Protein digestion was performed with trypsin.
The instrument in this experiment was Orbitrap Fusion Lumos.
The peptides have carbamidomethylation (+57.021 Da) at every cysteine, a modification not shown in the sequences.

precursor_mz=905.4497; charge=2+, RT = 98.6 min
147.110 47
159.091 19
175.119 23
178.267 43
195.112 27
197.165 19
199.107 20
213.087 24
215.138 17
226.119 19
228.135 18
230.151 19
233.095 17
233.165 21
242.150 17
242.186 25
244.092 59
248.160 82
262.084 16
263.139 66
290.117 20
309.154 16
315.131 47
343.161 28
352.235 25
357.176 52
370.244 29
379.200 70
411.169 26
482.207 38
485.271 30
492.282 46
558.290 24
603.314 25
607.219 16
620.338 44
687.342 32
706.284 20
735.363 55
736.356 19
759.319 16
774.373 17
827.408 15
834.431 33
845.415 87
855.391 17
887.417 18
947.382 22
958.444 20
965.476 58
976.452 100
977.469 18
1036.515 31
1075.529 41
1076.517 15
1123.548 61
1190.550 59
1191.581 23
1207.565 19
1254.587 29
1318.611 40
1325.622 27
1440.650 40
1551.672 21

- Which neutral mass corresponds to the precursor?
  The m/z less the proton mass (1.00728), all multiplied by 2, is 1808.885 Da.

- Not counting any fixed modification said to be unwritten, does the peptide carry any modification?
  No, there is none to report.

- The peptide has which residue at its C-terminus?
  Lysine, i.e. K.

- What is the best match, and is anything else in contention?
  KLQDAMSAMVDQLMTK (confidence 99%)

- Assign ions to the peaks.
  248.160: y2+ +TK
379.200: y3+ +M
492.282: y4+ +L
620.338: y5+ +Q
735.363: y6+ +D
834.431: y7+ +V
965.476: y8+ +M
1036.515: y9+ +A
1123.548: y10+ +S
1254.587: y11+ +M
1325.622: y12+ +A
1440.650: y13+ +D
242.186: b2+ +KL
370.244: b3+ +Q
485.271: b4+ +D
687.342: b6+ +AM
774.373: b7+ +S
845.415: b8+ +A
976.452: b9+ +M
1075.529: b10+ +V
1190.550: b11+ +D
1318.611: b12+ +Q
230.151: y2-H2O+
603.314: y5-NH3+
1551.672: y14-NH3+
352.235: b3-H2O+
827.408: b8-H2O+
958.444: b9-H2O+
233.095: internal MT
242.150: internal LQ
244.092: internal QD
290.117: internal AMS
315.131: internal QDA
343.161: internal VDQ
357.176: internal LQD

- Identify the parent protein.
  L-lactate dehydrogenase (g.36670, A0A1B6EQX6, Cuerna arida), residues 12 to 27.